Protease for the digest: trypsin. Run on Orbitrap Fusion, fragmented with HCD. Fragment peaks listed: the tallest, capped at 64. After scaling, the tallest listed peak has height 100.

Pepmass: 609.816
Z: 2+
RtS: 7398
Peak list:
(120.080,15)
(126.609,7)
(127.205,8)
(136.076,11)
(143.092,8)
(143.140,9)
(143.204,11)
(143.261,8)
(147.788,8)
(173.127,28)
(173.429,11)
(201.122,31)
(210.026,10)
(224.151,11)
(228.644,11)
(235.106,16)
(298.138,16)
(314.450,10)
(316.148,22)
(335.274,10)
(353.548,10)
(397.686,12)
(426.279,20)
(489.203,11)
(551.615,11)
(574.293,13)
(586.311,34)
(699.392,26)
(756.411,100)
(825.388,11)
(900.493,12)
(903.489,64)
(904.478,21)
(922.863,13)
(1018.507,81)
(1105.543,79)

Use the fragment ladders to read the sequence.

The neutral mass of the precursor (m/z 609.816, 2+) is 1217.617 Da.

Stepping through the y ions from the C-terminus, beginning from water plus a proton (19.018):
y? 426.279: +407.261 = an unresolved gap
y? 586.311: +160.032 = C(+57.02)
y? 699.392: +113.081 = L/I
y? 756.411: +57.019 = G
y? 903.489: +147.078 = F
y? 1018.507: +115.018 = D
y? 1105.543: +87.036 = S
Last y ion to whole peptide (MH+): 113.08 = L/I

The b-ion series, read from the N-terminus, with a start of 1.007 (one proton):
b2 201.122: +200.115 = a gap that fits L/I + S, or T + V (order open)
b3 316.148: +115.026 = D

The steps fix LSDFGLC(+57.02)<gap 407.261>, where a mass stands for residues that they leave open. L is written for L/I.

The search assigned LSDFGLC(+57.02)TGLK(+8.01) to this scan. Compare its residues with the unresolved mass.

407.261 = TGLK(+8.01) (calculated 407.262)
Total: 1217.621 Da calculated, 1217.617 Da from the precursor.

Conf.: 99%
Labelled peaks: 120.08 immonium F | 173.13 a2 | 201.12 b2 | 298.14 b3-H2O | 316.15 b3 | 426.28 y4 | 586.31 y5 | 699.39 y6 | 756.41 y7 | 903.49 y8 | 1018.51 y9 | 1105.54 y10